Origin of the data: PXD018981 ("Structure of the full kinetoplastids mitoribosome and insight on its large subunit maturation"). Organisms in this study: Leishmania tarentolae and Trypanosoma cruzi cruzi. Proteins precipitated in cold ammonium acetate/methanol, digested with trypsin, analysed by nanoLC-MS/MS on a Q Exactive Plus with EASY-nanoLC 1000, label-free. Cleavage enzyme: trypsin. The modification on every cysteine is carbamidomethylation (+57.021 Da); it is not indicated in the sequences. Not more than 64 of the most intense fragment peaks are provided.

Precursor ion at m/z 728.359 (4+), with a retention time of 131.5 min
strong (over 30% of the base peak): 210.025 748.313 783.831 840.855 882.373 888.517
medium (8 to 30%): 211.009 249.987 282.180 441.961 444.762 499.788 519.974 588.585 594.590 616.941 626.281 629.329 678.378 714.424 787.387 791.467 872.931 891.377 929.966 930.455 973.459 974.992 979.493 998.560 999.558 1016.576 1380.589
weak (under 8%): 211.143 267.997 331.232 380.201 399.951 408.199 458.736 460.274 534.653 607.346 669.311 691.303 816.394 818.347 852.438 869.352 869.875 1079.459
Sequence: AQAHLEHWYDEDANTLQPLAFEALK (99%)
Elemental formula: C132H192N34O41
Calculated monoisotopic mass: 2909.3984 Da
Intensity explained: 64%
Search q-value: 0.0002
Measured neutral mass: 2909.407 Da
Annotated peaks:
* 331.232 = y3
* 460.274 = y4
* 607.346 = y5
* 678.378 = y6
* 791.467 = y7
* 888.517 = y8
* 444.762 = y8^2
* 1016.576 = y9
* 408.199 = b4
* 787.387 = b7
* 973.459 = b8
* 626.281 = b10^2
* 1380.589 = b11
* 748.313 = b12^2
* 783.831 = b13^2
* 840.855 = b14^2
* 891.377 = b15^2
* 594.590 = b15^3
* 998.560 = y9-H2O
* 999.558 = y9-NH3
* 499.788 = y9-H2O^2
* 882.373 = b15-H2O^2
* 380.201 = a4
* 211.143 = int. PL
* 282.180 = int. PLA
* 629.329 = int. PLAFEA